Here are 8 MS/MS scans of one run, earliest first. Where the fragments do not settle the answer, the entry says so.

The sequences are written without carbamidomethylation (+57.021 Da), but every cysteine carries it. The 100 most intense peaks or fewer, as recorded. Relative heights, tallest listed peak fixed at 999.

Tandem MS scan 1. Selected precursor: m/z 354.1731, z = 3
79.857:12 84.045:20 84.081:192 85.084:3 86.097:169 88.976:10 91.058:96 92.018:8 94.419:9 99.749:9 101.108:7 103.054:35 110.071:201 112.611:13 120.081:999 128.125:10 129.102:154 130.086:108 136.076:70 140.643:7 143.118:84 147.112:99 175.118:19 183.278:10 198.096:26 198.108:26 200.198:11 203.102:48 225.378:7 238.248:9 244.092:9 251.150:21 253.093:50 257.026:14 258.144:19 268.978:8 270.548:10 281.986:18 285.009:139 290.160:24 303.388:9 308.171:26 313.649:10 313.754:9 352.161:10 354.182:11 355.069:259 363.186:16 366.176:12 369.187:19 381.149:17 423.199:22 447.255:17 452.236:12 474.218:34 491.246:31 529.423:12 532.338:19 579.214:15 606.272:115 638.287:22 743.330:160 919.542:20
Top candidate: FGLHDQSEK
Confidence: 95%
Bond coverage: 5 of 8
Peak identities: [(84.045, "imm E-H2O"), (84.081, "imm K-NH3"), (85.084, "imm K-NH3 M+1"), (86.097, "imm L/I"), (101.108, "imm K"), (110.071, "imm H"), (120.081, "imm F"), (129.102, "y1-H2O"), (130.086, "y1-NH3"), (147.112, "y1"), (244.092, "int. DQ"), (251.150, "int. LH"), (253.093, "int. HD"), (258.144, "y2-H2O"), (308.171, "int. GLH"), (363.186, "y3"), (366.176, "int. LHD"), (381.149, "int. HDQ"), (423.199, "int. GLHD"), (474.218, "y4-NH3"), (491.246, "y4"), (606.272, "y5"), (743.330, "y6")]

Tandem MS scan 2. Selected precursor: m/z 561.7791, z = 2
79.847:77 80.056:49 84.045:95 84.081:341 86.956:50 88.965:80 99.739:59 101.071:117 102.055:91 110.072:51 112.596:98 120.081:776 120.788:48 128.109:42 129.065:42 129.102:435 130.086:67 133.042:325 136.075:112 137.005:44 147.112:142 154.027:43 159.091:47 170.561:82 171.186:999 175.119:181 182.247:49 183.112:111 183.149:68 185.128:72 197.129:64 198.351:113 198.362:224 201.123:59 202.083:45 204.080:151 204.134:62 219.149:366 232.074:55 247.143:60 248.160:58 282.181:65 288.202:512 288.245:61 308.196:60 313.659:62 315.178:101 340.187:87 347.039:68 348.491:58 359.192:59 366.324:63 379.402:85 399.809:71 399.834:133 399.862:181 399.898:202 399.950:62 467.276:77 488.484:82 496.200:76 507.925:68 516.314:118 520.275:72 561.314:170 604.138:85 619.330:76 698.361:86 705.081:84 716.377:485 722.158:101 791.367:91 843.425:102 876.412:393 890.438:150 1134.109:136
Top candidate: FVCPLEETK
Confidence: 85%
Bond coverage: 5 of 8
Peak identities: [(84.045, "imm E-H2O"), (84.081, "imm K-NH3"), (102.055, "imm E"), (120.081, "imm F"), (129.102, "y1-H2O"), (130.086, "y1-NH3"), (133.042, "imm C(cam)"), (147.112, "y1"), (219.149, "a2"), (247.143, "b2"), (248.160, "y2"), (340.187, "int. PLE"), (359.192, "y3-H2O"), (619.330, "y5"), (698.361, "y6-H2O"), (716.377, "y6"), (876.412, "y7")]

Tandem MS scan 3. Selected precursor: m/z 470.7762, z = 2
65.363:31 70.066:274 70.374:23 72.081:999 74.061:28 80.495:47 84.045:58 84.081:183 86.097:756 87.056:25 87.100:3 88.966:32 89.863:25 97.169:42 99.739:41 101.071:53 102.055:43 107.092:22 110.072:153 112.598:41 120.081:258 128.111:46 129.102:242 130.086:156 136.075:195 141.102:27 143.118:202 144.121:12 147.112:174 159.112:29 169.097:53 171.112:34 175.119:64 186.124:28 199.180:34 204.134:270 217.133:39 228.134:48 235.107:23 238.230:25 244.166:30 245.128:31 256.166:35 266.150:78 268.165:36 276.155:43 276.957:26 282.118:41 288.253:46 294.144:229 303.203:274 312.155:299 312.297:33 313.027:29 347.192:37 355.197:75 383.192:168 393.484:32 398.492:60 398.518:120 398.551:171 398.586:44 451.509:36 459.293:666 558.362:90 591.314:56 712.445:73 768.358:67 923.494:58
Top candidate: unknown

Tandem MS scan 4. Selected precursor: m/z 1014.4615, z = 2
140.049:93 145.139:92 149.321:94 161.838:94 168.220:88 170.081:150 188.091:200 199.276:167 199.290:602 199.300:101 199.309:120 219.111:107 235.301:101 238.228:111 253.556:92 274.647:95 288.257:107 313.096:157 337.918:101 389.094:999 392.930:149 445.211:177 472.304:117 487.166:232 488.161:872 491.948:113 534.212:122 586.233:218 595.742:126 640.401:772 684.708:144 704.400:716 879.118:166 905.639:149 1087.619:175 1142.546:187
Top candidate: unassigned

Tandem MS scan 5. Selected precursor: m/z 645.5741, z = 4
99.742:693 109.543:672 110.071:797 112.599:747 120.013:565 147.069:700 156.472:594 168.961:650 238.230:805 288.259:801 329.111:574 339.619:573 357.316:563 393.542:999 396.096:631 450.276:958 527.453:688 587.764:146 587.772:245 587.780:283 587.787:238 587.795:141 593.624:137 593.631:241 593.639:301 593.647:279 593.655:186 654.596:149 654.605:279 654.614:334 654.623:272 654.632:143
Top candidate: not identified

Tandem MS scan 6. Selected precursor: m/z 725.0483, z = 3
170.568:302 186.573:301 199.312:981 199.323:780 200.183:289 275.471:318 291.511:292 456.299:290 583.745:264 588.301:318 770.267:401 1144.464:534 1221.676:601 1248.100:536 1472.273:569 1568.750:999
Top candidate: unknown

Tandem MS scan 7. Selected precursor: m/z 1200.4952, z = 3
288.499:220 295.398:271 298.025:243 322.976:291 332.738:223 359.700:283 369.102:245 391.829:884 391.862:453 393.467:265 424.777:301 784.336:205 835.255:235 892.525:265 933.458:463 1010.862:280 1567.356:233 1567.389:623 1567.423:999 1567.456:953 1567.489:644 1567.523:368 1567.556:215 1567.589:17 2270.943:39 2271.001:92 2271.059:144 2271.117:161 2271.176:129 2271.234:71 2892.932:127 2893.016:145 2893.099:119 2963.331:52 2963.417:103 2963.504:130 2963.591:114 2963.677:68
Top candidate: unidentified

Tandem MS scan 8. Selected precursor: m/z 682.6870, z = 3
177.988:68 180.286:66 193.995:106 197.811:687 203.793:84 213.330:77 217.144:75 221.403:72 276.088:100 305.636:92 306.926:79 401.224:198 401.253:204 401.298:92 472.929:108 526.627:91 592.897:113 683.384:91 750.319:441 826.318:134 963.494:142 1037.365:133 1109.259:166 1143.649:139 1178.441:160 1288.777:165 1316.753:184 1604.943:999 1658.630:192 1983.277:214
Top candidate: no reliable match

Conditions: Organism(s): Schistosoma mansoni. Recorded for this sample: material: esophageal fragment of adult worm; time: adult, 45 days after mouse infection. The digesting enzyme was trypsin. Instrument for these spectra: Q Exactive HF.